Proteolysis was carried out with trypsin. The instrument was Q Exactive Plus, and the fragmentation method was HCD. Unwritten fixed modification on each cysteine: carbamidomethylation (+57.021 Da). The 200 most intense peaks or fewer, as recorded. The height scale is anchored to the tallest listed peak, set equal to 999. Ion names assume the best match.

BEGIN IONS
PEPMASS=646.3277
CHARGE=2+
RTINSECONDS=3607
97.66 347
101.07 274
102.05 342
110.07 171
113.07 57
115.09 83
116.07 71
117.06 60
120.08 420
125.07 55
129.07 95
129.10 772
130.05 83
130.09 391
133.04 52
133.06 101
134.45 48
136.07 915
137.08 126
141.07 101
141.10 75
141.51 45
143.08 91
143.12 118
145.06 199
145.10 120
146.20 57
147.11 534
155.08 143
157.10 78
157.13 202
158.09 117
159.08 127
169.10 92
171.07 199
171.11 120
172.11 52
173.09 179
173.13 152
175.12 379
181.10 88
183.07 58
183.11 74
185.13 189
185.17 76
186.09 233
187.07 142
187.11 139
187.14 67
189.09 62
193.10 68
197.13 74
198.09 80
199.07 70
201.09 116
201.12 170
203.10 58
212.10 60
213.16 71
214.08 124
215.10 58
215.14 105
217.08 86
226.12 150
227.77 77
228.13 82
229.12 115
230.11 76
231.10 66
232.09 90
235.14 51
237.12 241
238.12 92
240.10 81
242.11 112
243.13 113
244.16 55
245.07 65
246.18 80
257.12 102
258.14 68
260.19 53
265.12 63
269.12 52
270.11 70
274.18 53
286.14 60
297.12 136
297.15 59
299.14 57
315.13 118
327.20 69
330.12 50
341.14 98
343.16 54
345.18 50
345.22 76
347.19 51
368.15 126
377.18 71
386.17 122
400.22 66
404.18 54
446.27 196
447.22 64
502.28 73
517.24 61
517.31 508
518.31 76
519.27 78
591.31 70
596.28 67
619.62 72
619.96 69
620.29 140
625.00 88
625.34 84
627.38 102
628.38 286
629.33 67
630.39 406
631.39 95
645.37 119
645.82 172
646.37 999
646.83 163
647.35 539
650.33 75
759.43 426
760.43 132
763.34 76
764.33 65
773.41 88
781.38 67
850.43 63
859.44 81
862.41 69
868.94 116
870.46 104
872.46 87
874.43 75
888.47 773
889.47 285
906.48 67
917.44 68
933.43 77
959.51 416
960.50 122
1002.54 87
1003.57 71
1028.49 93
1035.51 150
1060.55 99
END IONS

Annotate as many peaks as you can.
175.12  y1
274.18  y2
345.22  y3
446.27  y4
517.31  y5
630.39  y6
759.43  y7
888.47  y8
959.51  y9
1060.55  y10
145.06  b2
232.09  b3
404.18  b5
158.09  y1-NH3
870.46  y8-H2O
214.08  b3-H2O
315.13  b4-H2O
386.17  b5-H2O
117.06  a2
330.12  int AEE
102.05  imm(E)
518.31  y5 isotope
631.39  y6 isotope
889.47  y8 isotope

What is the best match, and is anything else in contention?
SGSTAEEIATAVR (confidence 99%)

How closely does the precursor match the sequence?
Calculation gives m/z 646.3281, hence an error of -0.6 ppm.